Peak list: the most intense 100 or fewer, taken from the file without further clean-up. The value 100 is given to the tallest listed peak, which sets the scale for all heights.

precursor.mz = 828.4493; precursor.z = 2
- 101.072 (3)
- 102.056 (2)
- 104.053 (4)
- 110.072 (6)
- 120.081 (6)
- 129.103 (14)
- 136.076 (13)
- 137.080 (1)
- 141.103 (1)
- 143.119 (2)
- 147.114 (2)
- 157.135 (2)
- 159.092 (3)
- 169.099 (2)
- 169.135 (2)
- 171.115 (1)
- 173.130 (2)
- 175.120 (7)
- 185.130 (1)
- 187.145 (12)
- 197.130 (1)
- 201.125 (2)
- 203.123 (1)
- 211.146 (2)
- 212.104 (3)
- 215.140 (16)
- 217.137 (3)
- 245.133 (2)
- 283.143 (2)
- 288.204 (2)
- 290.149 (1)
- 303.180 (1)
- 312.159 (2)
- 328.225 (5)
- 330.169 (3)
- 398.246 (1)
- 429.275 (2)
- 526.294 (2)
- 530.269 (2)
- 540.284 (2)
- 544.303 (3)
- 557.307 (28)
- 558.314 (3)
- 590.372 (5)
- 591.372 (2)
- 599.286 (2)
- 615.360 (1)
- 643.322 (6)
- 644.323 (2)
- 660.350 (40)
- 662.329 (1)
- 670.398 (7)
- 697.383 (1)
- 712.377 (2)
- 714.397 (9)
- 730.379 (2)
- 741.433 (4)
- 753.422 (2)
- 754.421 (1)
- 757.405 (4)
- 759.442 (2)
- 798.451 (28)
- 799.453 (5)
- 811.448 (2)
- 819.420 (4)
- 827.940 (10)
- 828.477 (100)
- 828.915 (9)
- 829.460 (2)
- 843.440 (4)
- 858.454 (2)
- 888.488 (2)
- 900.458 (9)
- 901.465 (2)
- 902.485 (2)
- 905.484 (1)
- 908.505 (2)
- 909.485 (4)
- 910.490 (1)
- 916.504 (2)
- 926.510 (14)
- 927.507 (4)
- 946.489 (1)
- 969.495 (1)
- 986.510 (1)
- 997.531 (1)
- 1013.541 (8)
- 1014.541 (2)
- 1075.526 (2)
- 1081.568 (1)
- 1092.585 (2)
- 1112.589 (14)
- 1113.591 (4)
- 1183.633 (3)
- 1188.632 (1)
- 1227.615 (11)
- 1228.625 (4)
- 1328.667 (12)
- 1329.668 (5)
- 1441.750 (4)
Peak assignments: imm(Q) = 101.072; internal-GL-CO = 143.119; internal-AL-CO = 157.135; imm(W) = 159.092; internal-GL = 171.115; y1 = 175.120; internal-AL = 185.130; a2 = 187.145; b2-H2O = 197.130; internal-LP = 211.146; b2 = 215.140; y2 = 290.149; internal-LTD-H2O = 312.159; b3 = 328.225; internal-LTD = 330.169; b4 = 429.275; b5-H2O = 526.294; y5-NH3 = 540.284; b5 = 544.303; y5 = 557.307; y5 isotope = 558.314; y6 = 670.398; b6-H2O = 712.377; b6 = 730.379; y7 = 741.433; y8 = 798.451; y8 isotope = 799.453; y9-H2O = 908.505; y9-NH3 = 909.485; y9-NH3 isotope = 910.490; y9 = 926.510; y9 isotope = 927.507; b9 = 986.510; b10-H2O = 1081.568; y10 = 1112.589; y10 isotope = 1113.591; y11 = 1227.615; y11 isotope = 1228.625; y12 = 1328.667; y12 isotope = 1329.668; y13 = 1441.750
Assignment: TLLTDWQGALPGLDR
Confidence: near certain, 99%
Error: +9.8 ppm | Backbone bonds with an ion: 11 of 14 | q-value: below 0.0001 | Neutral mass: 1654.884 Da | Stretches of unproven order: T1-L2, P11-L13
Apparently also in the isolation window: MLLDGILGPLNTDQR [z=2] - b2 = 245.133; y2 = 303.180; b5 = 530.269; y7 = 843.440; y8 = 900.458; y9 = 1013.541

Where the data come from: Species in the dataset: Nitratidesulfovibrio vulgaris str. Hildenborough and Methanococcus maripaludis S2. Conditions of this sample: material: whole cells; medium: CCMA medium, anaerobic, 37 °C; time: stationary phase. The proteins underwent trypsin digestion. How were the spectra acquired? On Orbitrap Exploris 480, using HCD.